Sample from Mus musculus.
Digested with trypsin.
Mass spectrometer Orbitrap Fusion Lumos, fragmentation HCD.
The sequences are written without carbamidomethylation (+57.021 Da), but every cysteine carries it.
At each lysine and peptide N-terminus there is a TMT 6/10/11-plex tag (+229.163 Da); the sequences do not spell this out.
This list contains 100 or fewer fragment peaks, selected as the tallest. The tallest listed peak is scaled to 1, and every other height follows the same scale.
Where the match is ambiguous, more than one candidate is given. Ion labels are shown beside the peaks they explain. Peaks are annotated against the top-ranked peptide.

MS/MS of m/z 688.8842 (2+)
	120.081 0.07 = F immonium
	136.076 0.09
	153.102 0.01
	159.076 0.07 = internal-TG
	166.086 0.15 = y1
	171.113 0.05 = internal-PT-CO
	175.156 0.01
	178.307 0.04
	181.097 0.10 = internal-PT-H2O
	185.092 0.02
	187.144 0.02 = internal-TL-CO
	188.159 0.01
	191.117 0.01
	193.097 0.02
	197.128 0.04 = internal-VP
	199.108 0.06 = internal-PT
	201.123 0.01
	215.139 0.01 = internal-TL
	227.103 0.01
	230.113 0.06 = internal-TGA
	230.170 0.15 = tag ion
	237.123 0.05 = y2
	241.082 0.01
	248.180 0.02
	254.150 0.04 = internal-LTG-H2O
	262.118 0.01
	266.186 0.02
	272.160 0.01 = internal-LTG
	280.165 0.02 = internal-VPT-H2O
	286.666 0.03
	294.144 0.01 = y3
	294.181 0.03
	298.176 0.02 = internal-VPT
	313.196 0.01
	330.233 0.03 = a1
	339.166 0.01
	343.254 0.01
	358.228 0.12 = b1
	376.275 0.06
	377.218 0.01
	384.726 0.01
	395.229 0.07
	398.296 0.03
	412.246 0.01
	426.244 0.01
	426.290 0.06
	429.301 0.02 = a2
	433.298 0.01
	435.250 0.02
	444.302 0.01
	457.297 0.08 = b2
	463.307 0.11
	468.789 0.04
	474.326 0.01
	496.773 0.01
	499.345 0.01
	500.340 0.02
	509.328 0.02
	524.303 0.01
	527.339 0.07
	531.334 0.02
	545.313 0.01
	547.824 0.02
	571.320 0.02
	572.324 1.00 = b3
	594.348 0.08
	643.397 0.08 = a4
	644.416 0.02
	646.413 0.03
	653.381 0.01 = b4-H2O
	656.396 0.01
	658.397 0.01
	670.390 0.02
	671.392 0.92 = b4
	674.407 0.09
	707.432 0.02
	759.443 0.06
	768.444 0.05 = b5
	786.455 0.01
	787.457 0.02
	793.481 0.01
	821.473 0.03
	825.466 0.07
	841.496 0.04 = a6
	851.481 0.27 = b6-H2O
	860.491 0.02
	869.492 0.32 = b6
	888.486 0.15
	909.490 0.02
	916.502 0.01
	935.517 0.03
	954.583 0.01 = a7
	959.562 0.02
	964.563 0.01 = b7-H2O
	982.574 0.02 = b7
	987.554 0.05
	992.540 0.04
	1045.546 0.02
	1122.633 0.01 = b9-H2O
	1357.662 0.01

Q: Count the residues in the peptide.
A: Its length is 11 residues.

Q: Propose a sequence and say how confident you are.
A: QVDVPTLTGAF
Assignment confidence: 99%

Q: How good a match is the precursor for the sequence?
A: Using the theoretical m/z of 688.8848, one obtains an error of -0.9 ppm.

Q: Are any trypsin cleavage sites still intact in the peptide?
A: None present.

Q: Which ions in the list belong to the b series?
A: b1, b2, b3, b4, b5, b6 and b7.

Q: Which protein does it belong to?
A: ATP synthase F(1) complex subunit delta, mitochondrial (Atp5f1d, Q9D3D9), residues 57 to 67.